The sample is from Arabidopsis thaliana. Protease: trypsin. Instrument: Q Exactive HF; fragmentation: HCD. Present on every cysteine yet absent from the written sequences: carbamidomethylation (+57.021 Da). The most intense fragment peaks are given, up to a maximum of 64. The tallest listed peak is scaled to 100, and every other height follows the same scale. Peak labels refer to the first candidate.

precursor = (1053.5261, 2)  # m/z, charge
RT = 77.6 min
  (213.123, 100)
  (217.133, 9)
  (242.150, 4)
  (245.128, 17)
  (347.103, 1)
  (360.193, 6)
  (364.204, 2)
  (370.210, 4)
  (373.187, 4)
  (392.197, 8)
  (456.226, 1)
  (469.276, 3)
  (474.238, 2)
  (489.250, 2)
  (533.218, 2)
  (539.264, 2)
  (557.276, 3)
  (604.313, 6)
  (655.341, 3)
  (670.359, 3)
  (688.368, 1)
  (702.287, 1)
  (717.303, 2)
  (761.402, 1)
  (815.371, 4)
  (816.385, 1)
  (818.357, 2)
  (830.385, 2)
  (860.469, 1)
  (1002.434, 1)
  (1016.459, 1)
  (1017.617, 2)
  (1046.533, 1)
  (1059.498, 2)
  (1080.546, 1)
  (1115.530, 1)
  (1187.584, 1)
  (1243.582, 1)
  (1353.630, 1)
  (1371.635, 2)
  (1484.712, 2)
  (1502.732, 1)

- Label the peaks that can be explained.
  - y2, 213.12
- PF-CO internal, 217.13
- b2, 242.15
- PF internal, 245.13
- GEC internal, 347.10
- y3, 360.19
- b3, 370.21
- PFQ internal, 373.19
- PFF internal, 392.20
- b4, 469.28
- PFQT internal, 474.24
- y4-H2O, 489.25
- CPFQ internal, 533.22
- y5, 604.31
- b6, 655.34
- PFQTTI internal, 688.37
- b7, 815.37
- b9, 1059.50
- b12-H2O, 1371.64
- b13-H2O, 1484.71
- b13, 1502.73

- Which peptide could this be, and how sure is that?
  IQQVGECPFQTTIPFFPP
Probability: 99%
Other contenders: none in contention

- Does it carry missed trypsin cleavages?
  It has none.

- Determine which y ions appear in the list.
  y2, y3 and y5.